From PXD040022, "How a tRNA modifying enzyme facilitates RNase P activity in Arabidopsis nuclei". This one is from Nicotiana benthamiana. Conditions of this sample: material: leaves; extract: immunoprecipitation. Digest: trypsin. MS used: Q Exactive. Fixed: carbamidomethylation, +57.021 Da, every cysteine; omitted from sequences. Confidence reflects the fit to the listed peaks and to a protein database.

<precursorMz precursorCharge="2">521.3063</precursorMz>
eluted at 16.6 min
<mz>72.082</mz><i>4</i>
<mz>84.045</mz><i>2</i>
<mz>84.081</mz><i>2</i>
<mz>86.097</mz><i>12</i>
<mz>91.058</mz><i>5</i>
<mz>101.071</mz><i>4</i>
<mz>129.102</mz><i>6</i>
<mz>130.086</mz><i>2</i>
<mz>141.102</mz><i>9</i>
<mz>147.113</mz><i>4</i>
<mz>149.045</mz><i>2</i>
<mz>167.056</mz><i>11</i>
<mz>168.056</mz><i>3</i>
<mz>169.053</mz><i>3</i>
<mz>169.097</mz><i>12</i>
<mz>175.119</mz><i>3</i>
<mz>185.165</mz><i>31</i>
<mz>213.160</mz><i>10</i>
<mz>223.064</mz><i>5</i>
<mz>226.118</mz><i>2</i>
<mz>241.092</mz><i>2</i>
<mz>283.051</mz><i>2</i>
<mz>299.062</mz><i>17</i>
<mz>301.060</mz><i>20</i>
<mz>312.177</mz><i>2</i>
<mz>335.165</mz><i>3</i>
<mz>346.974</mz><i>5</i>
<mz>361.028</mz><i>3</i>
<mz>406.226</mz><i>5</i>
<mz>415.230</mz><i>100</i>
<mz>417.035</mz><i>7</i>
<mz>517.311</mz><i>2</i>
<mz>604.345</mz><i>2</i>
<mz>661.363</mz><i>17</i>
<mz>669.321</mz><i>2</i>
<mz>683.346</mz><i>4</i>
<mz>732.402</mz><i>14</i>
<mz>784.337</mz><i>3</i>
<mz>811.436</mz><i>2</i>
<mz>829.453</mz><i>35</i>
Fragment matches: immonium V 72.082, immonium K-NH3 84.081, immonium L/I 86.097, y1-H2O+ 129.102, y1-NH3+ 130.086, int(PA-CO) 141.102, y1+ 147.113, int(PA) 169.097, a2+ 185.165, b2+ 213.160, int(PAG) 226.118, y10-H2O++ 406.226, y10++ 415.230, y6+ 517.311, y7+ 604.345, y8+ 661.363, y9+ 732.402, y10-H2O+ 811.436, y10+ 829.453
Interpretation: VIPAGSAGGGKK, probability 99%
Modified residues: none
Molecular formula: C45H80N14O14
Share of listed intensity explained: 71%
Backbone bonds with an ion: 6 of 11
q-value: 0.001
Neutral mass: 1040.598 Da